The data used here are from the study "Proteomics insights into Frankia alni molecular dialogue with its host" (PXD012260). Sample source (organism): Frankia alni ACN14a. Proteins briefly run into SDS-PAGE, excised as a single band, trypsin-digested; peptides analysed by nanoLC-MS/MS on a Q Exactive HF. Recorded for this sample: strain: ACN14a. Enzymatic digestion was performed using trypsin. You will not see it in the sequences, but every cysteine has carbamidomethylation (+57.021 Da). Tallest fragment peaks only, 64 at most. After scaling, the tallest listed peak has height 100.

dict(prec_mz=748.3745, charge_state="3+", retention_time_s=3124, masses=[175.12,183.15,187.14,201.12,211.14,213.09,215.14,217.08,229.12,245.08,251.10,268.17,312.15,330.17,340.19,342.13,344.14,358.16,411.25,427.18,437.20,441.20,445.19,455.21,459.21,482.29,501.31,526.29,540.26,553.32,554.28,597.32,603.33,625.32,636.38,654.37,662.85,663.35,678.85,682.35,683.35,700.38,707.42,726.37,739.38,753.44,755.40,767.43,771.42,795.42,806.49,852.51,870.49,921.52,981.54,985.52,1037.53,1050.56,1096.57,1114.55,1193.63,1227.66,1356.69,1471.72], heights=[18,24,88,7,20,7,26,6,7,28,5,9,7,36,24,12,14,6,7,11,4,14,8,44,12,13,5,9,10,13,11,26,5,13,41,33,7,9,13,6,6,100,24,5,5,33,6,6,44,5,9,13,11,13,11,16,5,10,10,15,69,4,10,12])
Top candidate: TIDEVTLDYPDEVVTAAHVR (confident, 99%)
PTMs: none | Elemental formula: C98H155N25O35 | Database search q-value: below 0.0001 | From protein: Fatty acid oxidation complex alpha-subunit (FRAAL2096, Q0RNZ0) | Precursor neutral mass: 2242.102 Da
Matched peaks: 175.12 (y1); 411.25 (y3); 482.29 (y4); 553.32 (y5); 654.37 (y6); 753.44 (y7); 852.51 (y8); 981.54 (y9); 1096.57 (y10); 1193.63 (y11); 597.32 (y11++); 1356.69 (y12); 678.85 (y12++); 1471.72 (y13); 215.14 (b2); 330.17 (b3); 459.21 (b4); 312.15 (b3-H2O); 441.20 (b4-H2O); 540.26 (b5-H2O); 187.14 (a2); 201.12 (internal VT); 213.09 (internal PD); 217.08 (internal DE-CO); 229.12 (internal ID); 245.08 (internal DE); 342.13 (internal PDE); 344.14 (internal DEV); 358.16 (internal IDE); 445.19 (internal DEVT)